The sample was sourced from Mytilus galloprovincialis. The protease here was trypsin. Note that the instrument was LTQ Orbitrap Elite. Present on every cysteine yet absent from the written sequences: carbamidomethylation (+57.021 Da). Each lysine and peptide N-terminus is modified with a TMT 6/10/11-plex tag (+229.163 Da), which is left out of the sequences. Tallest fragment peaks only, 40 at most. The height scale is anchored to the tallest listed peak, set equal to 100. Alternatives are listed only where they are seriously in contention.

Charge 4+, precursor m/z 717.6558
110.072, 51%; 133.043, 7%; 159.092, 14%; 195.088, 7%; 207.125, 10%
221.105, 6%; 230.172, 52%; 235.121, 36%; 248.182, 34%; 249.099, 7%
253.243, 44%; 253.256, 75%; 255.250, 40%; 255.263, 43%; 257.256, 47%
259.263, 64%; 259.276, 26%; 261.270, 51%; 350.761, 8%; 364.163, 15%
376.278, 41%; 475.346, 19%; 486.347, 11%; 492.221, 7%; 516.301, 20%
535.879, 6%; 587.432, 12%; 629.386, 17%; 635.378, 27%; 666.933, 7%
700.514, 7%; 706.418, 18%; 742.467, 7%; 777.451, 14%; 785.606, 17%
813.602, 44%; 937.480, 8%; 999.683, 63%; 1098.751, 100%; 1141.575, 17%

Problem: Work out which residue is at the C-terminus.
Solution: K (lysine).

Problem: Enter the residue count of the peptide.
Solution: A total of 18 residues.

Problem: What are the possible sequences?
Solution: KLIWVPHEQHGFCAACVK 99%

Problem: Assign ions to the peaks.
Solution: [(1098.751, "b5"), (999.683, "b4"), (230.172, "cleaved tag"), (110.072, "immonium H"), (813.602, "b3"), (376.278, "y1"), (235.121, "internal-PH"), (635.378, "y3"), (475.346, "y2"), (706.418, "y4"), (785.606, "a3"), (1141.575, "y8"), (364.163, "internal-PHE"), (159.092, "immonium W"), (777.451, "y5"), (587.432, "b1"), (207.125, "internal-PH-CO"), (937.480, "y6"), (350.761, "b2++"), (133.043, "immonium C(cam)"), (195.088, "internal-HG"), (700.514, "b2"), (492.221, "internal-PHEQ"), (666.933, "b7++")]

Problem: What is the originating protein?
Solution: Myosin heavy chain (MGAL_10B091605, A0A8B6F4D6), residues 37 to 54; it is shared, with other genes numbering 1.

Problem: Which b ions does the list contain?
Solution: b1, b2, b3, b4, b5 and b7.

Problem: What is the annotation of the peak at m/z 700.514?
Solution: m/z 700.514 corresponds to b2, i.e. the first 2 residues (KL), charge 1+.

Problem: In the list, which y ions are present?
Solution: y1, y2, y3, y4, y5, y6 and y8.